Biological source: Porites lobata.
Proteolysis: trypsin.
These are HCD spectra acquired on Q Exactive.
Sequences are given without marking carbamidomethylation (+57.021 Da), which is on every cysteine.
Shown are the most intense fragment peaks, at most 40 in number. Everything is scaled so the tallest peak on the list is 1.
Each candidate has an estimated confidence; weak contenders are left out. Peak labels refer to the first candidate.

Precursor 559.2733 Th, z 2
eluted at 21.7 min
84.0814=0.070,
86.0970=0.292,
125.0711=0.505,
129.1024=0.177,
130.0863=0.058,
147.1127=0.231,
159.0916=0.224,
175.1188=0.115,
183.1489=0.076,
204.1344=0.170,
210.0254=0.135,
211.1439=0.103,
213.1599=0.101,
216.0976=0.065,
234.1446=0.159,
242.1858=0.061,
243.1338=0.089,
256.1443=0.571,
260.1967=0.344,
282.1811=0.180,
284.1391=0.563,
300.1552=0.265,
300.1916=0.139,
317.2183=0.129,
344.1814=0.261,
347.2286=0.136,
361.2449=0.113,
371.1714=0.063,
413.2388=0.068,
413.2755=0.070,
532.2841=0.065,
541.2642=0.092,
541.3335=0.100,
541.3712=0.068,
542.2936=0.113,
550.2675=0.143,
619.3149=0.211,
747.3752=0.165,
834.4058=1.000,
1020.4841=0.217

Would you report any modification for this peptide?
None to report.

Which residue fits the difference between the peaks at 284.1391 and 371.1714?
The gap amounts to 87.0323; the matching residue is serine (S) at residue mass 87.0320.

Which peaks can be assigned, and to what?
immonium W = 159.0916, y1 = 175.1188, internal SQ = 216.0976, a2 = 256.1443, b2 = 284.1391, b3 = 371.1714, y4 = 532.2841, parent-H2O++ = 550.2675, y5 = 619.3149, y6 = 747.3752, y7 = 834.4058, y8 = 1020.4841

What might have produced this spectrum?
PWSQSQQTR
Confidence: 99%
Runners-up: none close